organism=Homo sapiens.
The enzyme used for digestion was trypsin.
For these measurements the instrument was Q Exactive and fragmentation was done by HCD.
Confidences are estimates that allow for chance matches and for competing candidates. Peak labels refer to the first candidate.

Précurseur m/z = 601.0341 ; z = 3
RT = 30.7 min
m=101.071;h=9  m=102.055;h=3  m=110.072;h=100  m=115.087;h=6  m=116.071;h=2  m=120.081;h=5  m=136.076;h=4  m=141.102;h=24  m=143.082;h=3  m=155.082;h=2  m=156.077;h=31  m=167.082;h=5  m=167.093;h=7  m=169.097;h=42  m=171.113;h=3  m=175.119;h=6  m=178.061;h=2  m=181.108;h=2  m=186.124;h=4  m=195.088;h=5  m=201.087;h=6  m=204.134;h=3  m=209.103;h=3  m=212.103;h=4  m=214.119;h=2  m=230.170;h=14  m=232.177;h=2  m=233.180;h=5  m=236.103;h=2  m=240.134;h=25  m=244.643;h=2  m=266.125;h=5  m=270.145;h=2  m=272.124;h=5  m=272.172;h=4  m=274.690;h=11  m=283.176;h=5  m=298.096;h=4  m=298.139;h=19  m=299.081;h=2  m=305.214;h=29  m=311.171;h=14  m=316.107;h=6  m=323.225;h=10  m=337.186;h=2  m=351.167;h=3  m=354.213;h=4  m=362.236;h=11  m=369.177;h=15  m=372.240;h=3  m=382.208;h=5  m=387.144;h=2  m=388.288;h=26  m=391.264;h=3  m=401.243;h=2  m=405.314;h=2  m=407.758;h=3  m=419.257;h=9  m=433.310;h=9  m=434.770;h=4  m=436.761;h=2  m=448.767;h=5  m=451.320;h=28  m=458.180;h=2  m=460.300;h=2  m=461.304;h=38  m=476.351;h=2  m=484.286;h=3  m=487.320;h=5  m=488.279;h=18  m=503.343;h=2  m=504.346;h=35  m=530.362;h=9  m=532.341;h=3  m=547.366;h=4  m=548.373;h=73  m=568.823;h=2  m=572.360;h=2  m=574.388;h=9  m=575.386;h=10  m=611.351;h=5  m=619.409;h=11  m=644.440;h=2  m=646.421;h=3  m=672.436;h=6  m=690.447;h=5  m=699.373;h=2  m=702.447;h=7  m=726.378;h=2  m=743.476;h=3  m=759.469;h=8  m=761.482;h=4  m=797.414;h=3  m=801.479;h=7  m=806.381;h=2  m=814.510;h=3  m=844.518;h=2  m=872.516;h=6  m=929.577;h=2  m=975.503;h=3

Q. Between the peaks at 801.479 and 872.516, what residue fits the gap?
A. The residue matching the gap of 71.037 is alanine (A), residue mass 71.037.

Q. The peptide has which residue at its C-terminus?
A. Residue: lysine (K).

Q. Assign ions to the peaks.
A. 102.06 [E immonium], 214.12 [internal AAA], 240.13 [internal APA], 272.12 [internal AEA], 274.69 [y2++], 298.14 [internal PAE], 305.21 [tag ion], 311.17 [internal APAA], 369.18 [internal PAEA], 382.21 [internal PAAAA], 401.24 [b5++], 433.31 [y1-H2O+], 436.76 [b6++], 451.32 [y1+], 476.35 [a2+], 487.32 [b2-NH3+], 504.35 [b2+], 530.36 [y2-H2O+], 548.37 [y2+], 619.41 [y3+], 644.44 [a4+], 672.44 [b4+], 690.45 [y4+], 761.48 [y5+], 801.48 [b5+], 844.52 [a6+], 872.52 [b6+], 929.58 [y7+]

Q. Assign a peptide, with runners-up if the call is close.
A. AK(tmtpro)PAEAPAAAAPK(tmtpro) - 99%

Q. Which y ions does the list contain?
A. y1, y2, y3, y4, y5 and y7.